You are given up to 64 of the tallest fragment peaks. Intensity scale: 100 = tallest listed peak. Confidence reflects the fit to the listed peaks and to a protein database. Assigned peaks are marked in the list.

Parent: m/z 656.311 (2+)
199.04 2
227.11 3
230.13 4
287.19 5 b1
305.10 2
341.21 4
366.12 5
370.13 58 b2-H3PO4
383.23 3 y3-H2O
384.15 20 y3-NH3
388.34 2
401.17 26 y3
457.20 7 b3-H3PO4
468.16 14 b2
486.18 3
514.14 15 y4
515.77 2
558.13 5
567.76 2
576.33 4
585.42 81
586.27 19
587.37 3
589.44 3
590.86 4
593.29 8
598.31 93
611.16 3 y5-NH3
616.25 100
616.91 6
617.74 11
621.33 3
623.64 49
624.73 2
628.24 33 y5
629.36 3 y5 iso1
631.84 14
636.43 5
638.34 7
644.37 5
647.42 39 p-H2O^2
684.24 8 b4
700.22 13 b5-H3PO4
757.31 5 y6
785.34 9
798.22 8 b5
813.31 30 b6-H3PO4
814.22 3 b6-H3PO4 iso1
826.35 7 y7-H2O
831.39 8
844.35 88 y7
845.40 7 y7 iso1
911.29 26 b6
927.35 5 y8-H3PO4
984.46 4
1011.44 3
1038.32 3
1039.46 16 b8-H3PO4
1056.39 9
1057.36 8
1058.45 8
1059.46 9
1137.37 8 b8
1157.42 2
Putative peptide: (tmt)-GT(ph)SENLPER (good) / (tmt)-GTS(ph)ENLPER (speculative)
Same sequence; the site is what is uncertain.
Modified residues: a TMT 6/10/11-plex tag on the N-terminus and phosphorylation on T2 | Elemental formula: C48[13C]4H88N14[15N]O22P | Cleavages seen: 7 of 8 | Species: Homo sapiens | Measured neutral mass: 1310.607 Da | Order taken from the database: P7-E8

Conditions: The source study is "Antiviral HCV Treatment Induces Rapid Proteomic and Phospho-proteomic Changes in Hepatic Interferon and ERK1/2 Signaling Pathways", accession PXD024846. Organism(s): Homo sapiens. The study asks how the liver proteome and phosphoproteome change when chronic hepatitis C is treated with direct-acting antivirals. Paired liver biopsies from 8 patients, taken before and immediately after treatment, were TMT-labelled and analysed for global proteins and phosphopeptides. Experimental condition: material: liver biopsy; clinical group: chronic hepatitis C virus infection; treatment: before and after direct-acting antiviral therapy mixed in TMT plex. The measurements were made on Orbitrap Fusion. Fragment tolerance: 0.5 m/z.